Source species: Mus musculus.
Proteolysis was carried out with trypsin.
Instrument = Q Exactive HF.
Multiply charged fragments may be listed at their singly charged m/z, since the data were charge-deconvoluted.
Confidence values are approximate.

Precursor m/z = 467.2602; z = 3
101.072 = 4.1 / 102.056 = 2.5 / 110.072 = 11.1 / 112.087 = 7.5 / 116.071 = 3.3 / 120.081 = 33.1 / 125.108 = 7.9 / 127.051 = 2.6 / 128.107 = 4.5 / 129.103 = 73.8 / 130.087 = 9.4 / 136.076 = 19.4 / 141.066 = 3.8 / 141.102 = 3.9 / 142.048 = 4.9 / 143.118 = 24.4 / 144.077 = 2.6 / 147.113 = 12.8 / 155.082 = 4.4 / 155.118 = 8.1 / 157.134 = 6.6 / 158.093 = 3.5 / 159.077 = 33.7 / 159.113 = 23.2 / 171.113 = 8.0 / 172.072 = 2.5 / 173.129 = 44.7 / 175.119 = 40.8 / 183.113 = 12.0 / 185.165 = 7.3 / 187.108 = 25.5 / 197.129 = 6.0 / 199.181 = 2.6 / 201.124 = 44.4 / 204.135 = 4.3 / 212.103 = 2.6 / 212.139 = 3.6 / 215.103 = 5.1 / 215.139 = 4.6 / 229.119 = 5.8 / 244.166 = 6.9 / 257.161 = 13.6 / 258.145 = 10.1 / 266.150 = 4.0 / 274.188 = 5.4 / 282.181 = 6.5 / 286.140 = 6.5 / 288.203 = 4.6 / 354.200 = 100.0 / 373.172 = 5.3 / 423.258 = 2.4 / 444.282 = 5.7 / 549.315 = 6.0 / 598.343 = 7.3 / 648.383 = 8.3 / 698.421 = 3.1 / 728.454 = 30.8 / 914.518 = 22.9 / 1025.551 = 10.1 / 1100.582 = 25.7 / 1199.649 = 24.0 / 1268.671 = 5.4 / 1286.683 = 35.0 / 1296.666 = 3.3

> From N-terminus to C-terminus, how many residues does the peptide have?
Peptide length = 12 residues.

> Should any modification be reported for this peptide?
Yes, the peptide carries carbamidomethylation on E4.

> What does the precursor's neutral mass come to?
1398.759 Da; that is (m/z − 1.00728) times 3.

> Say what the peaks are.
175.119 y1 +R, 728.454 y6, 914.518 y8 +AD, 1100.582 y9 +E(+57.02), 1199.649 y10 +V, 1286.683 y11 +S, 201.124 b2 +LS, 158.093 y1-NH3, 598.343 y5-NH3, 1268.671 y11-H2O, 183.113 b2-H2O, 282.181 b3-H2O, 173.129 a2, 373.172 int SVE(+57.02), 112.087 immonium R-NH3

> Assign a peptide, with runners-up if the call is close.
* LSVE(+57.02)ADINGLRR (confidence 0.85)
* none of these (confidence 0.15)